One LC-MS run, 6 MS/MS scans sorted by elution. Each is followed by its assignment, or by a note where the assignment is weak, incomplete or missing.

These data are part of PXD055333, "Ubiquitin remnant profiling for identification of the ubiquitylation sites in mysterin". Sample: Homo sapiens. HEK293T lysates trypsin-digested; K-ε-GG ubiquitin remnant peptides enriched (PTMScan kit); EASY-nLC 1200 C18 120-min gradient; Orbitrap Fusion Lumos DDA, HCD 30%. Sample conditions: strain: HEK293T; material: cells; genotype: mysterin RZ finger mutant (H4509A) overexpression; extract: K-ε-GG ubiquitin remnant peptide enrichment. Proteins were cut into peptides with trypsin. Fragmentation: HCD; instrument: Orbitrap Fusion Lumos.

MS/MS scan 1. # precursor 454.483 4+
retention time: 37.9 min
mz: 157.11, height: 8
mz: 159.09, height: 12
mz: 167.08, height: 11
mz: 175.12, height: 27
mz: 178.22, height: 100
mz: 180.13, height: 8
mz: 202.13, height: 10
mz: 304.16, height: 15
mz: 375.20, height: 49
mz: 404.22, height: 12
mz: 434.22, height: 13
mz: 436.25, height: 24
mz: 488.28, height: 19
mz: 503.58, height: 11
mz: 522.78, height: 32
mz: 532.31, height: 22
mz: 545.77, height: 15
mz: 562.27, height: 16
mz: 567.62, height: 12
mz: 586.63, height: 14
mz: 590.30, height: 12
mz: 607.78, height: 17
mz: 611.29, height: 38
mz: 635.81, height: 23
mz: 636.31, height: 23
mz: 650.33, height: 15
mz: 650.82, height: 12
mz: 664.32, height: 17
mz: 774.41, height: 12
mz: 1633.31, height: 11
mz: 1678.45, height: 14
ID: RK(gg)QEDDRDGLLAER, probability 0.90
Calculated monoisotopic mass: 1813.9031 Da
Peak assignments:
157.11: y1-H2O
175.12: y1
304.16: y2
375.20: y3
488.28: y4
522.78: y9 2+
607.78: b9 2+
635.81: y11-H2O 2+
636.31: y11-H2O 2+ M+1
664.32: b10 2+

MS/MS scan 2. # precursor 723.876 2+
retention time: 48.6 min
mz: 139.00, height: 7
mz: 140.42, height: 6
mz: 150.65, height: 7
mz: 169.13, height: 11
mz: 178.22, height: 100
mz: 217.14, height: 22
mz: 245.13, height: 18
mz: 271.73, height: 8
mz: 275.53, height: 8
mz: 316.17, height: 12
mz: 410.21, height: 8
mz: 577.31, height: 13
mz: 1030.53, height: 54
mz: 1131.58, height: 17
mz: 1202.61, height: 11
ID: IMATPEQVGK(gg)MK, probability 0.90
Calculated monoisotopic mass: 1445.7371 Da
Peak assignments:
217.14: a2
245.13: b2
316.17: b3
577.31: y4
1030.53: y8
1131.58: y9
1202.61: y10

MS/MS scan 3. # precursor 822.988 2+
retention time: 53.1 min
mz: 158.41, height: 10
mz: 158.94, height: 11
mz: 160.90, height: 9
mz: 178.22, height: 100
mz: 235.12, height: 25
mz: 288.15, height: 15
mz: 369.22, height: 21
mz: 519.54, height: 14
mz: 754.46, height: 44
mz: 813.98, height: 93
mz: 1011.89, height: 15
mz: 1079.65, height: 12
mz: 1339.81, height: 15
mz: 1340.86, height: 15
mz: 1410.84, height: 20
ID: HPALFKAIGVK(gg)PPR, probability 0.50; alternatively HPALFK(gg)AIGVKPPR, probability 0.40
Peak assignments for the first candidate:
235.12: b2
288.15: b3-H2O
369.22: y3
754.46: y13 2+
813.98: prec-H2O 2+
1079.65: y9
1339.81: y11
1410.84: y12

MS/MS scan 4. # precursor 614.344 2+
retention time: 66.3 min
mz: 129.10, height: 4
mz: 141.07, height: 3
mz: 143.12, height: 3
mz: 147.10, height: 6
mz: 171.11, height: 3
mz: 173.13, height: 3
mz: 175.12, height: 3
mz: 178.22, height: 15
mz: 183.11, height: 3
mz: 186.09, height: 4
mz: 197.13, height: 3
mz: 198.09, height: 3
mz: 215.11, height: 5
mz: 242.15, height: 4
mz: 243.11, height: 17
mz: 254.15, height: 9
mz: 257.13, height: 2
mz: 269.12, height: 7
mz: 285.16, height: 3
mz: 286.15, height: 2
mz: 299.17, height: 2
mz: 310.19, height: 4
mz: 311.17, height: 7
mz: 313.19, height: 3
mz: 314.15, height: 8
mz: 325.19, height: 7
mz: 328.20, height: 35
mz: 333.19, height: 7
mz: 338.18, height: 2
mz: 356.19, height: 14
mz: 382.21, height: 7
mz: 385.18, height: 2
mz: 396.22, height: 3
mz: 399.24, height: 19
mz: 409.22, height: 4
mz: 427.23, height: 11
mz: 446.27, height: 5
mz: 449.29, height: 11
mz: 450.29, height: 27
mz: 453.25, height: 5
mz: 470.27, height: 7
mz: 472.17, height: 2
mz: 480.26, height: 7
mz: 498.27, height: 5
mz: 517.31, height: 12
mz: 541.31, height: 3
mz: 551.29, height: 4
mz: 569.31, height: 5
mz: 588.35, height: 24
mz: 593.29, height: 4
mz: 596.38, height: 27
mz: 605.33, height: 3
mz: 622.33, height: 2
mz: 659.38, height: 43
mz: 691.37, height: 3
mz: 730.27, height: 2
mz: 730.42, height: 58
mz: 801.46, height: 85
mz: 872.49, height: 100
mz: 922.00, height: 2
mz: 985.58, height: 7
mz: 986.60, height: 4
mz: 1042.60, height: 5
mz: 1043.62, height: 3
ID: NAQLLEEVRR, probability 0.75; alternatively none of these, probability 0.25
Peak assignments:
175.12: y1
186.09: b2
286.15: a3
314.15: b3
399.24: a4
409.22: b4-H2O
427.23: b4
605.33: prec-H2O 2+
801.46: y6
1042.60: y8

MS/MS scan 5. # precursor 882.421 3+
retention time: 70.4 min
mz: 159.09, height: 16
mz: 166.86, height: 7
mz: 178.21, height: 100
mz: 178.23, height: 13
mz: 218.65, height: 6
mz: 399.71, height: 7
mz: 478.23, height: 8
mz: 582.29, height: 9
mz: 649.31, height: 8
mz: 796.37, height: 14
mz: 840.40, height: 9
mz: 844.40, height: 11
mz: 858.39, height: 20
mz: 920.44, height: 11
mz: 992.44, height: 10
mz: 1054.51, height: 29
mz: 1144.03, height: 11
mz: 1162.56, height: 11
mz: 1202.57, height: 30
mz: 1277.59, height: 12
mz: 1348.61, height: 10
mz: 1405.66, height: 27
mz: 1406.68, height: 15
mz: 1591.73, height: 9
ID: FVIHC(cam)NSPVWGADK(gg)C(cam)EELLEK, probability 0.90
Calculated monoisotopic mass: 2644.2414 Da
Peak assignments:
159.09: Imm-W
478.23: b8 2+
649.31: b11 2+
796.37: y12 2+
858.39: b7
920.44: y7
1054.51: b9
1162.56: y8
1277.59: y9
1405.66: y11
1591.73: y12

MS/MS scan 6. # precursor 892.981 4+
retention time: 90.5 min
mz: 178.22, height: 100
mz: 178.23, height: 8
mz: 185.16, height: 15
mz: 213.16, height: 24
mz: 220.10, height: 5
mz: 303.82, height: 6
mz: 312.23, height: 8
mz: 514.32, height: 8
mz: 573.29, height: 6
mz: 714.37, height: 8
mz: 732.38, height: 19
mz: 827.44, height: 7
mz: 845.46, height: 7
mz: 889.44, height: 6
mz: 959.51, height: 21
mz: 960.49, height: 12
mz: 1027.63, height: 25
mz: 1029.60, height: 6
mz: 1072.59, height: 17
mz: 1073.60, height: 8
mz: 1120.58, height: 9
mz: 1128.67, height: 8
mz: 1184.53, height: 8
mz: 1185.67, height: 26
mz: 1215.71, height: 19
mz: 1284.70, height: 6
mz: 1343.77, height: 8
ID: IVVAGNNEDVSFSRPADLDLIQSTPFK(gg)PLALK, probability 0.55; alternatively none of these, probability 0.45
Peak assignments:
185.16: a2
213.16: b2
312.23: b3
514.32: y8 2+
1027.63: y8
1128.67: y9
1215.71: y10
1343.77: y11